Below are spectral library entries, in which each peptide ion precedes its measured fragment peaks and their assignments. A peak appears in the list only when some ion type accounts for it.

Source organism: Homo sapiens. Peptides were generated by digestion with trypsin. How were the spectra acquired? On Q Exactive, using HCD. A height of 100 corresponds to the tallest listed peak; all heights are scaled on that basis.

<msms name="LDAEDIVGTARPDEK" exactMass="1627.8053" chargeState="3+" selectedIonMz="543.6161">
<x>129.104 130.087 147.114 201.126 229.121 258.148 276.159 300.160 316.116 401.206 429.207 486.763 534.292 600.817 665.338 697.356 758.372 873.455 955.475 972.527</x>
<intensity>80 25 53 94 93 19 26 17 47 19 22 18 15 18 17 16 18 100 20 60</intensity>
<label>"y1-H2O" "y1-NH3" "y1" "a2" "b2" "y2-H2O" "y2" "b3" "internal DAE" "a4" "b4" "y9 2+" "y10-H2O 2+" "y11 2+" "y12 2+" "y6-H2O" "y14 2+" "y8" "y9-NH3" "y9"</label>
</msms>
Probability: 99%

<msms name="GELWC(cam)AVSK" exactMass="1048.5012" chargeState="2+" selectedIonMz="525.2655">
<x>84.045 84.082 86.097 102.056 129.104 130.089 147.115 159.080 187.076 234.149 333.217 404.258 418.158 564.288 750.366 863.449</x>
<intensity>10 17 100 12 30 8 21 13 24 11 4 8 6 22 21 7</intensity>
<label>"immonium E-H2O" "immonium K-NH3" "immonium L/I" "immonium E" "y1-H2O" "y1-NH3" "y1" "a2" "b2" "y2" "y3" "y4" "internal WC(cam)A" "y5" "y6" "y7"</label>
</msms>
Probability: 99%